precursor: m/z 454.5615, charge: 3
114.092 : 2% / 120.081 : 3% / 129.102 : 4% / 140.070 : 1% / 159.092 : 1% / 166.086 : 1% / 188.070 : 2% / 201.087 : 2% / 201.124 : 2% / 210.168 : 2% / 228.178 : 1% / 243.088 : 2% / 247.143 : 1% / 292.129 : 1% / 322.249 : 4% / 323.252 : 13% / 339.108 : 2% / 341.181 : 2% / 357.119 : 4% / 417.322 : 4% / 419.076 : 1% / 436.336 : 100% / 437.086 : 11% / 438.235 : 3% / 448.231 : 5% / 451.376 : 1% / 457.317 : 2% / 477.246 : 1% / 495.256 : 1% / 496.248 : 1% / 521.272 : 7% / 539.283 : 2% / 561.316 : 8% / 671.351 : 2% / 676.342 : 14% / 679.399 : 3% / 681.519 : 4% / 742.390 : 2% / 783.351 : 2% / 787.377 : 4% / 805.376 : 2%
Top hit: ETKPTEDLRSW
Estimated probability: 0.99
Not ruled out: none close
Formula: C59H92N16O21 | Theoretical neutral mass: 1360.6623 Da | Mass error: +0.3 ppm | Explained intensity: 18% | Bonds covered: 4 of 10 | Source protein: Protein naked cuticle homolog 1 (NKD1, Q969G9) | Protein positions: 213-223 | Species: Homo sapiens | Measured neutral mass: 1360.663 Da
Marked peaks:
mz,ion
676.34,y5
561.32,y4
448.23,y3
787.38,y6-H2O
438.24,b4-H2O
539.28,b5-H2O
783.35,b7-H2O
341.18,b3-H2O
292.13,y2
159.09,W immonium

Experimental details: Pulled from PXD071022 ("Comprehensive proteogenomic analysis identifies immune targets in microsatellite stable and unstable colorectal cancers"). The sample is from Homo sapiens. Sample conditions: material: primary tumor tissue (large intestine); clinical group: colorectal adenocarcinoma; extract: HLA class I peptides (W6/32 immunoprecipitation). Enzyme: none (no digestion step). The spectra were recorded on Orbitrap Ascend.